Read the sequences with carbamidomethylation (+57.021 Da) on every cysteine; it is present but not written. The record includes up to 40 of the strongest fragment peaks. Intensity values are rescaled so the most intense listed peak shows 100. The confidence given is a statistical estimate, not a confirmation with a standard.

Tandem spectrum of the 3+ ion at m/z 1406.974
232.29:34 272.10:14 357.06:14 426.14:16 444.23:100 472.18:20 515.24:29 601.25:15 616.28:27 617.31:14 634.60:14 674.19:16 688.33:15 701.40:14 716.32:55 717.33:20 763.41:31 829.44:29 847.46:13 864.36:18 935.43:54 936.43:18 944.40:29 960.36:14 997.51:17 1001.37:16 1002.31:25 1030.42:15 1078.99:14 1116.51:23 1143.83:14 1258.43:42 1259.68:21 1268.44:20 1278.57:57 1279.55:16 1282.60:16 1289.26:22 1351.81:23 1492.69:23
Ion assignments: y2 +GR at 232.29 | y4 +PD at 444.23 | y5 +A at 515.24 | y6 +T at 616.28 | y7 +F at 763.41 | y8 +T at 864.36 | y9 +A at 935.43 | y12 +DEV at 1278.57 | y14 +DV at 1492.69 | y19^2 at 960.36 | y25^2 at 1289.26 | b4 at 472.18 | b5 +E at 601.25 | b6 +D at 716.32 | b7 +L at 829.44 | b8 +N[Deamidated] at 944.40 | b9 +G at 1001.37 | b10 +D at 1116.51 | y4-H2O at 426.14 | y8-NH3 at 847.46 | a6 at 688.33 | y6 iso1 at 617.31 | b6 iso1 at 717.33 | y9 iso1 at 936.43 | y12 iso1 at 1279.55
Matches: {"LDSREDLN[Deamidated]GDGIINEGEQDIDGDGVVDVDEVATFTAPDGR": "85%", "another sequence or form": "15%"}
PTMs: deamidation on N8; Elemental formula: C174H272N48O74; Monoisotopic mass: 4217.8996 Da; Intensity explained: 72%; Cleavages seen: 18 of 39; Protein match: Cna B-type (Tery_3498, Q10YT6); Location: 843-882; Observed mass: 4217.900 Da

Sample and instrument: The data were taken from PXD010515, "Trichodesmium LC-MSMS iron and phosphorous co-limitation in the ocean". The sample is from Trichodesmium erythraeum IMS101. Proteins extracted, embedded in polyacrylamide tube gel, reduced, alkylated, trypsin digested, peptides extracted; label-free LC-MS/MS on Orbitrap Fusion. Sample details: strain: IMS101. Proteolytic enzyme: trypsin. Mass spectrometer used: Orbitrap Fusion. Fragment masses are of low resolution, good to about 0.5 m/z.